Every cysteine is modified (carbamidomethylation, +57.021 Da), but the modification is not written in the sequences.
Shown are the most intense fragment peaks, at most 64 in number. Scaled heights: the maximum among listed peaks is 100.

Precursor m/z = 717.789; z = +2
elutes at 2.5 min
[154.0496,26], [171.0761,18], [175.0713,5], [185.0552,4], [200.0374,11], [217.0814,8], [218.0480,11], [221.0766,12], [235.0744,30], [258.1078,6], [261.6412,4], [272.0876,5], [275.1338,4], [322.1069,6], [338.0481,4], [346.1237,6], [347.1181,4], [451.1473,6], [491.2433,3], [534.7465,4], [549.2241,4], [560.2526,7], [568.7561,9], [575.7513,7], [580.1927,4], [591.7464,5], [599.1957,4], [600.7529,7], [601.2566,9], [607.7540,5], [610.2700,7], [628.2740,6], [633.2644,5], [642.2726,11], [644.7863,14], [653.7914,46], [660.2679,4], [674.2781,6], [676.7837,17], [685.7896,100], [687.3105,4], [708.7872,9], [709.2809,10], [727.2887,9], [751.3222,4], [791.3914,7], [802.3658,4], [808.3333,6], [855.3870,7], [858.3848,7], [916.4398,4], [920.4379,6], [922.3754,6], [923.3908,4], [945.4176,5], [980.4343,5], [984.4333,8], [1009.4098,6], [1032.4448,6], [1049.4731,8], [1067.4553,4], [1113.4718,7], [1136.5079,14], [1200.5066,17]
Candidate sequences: {"SM(+15.99)SEEKKSM(+15.99)GSSD": "high, 99%"}
Calculated monoisotopic mass: 1433.5650 Da
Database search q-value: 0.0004
Labelled peaks: b2-CH4SO 171.0761, y2 221.0766, b2 235.0744, b3-CH4SO 258.1078, b3 322.1069, int(SEE) 346.1237, y4-H2O 347.1181, b4 451.1473, y11-CH4SO++ 568.7561, b5 580.1927, y11-H2O++ 591.7464, y6 599.1957, y11++ 600.7529, y11++ M+1 601.2566, b11++ 607.7540, b12-H2O++ 642.2726, y12++ 674.2781, precursor-CH4SO++ 685.7896, precursor-H2O++ 708.7872, precursor-NH3++ 709.2809, y7 727.2887, y8-CH4SO 791.3914, y8 855.3870, y9 984.4333, y10-CH4SO 1049.4731, y10 1113.4718, y11-CH4SO 1136.5079, y11 1200.5066

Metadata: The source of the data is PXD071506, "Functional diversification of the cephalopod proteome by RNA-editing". The study's record names Homo sapiens and Doryteuthis pealeii. Proteolytic enzyme: trypsin. Tandem mass spectra were obtained on Orbitrap Exploris 480 by means of HCD fragmentation.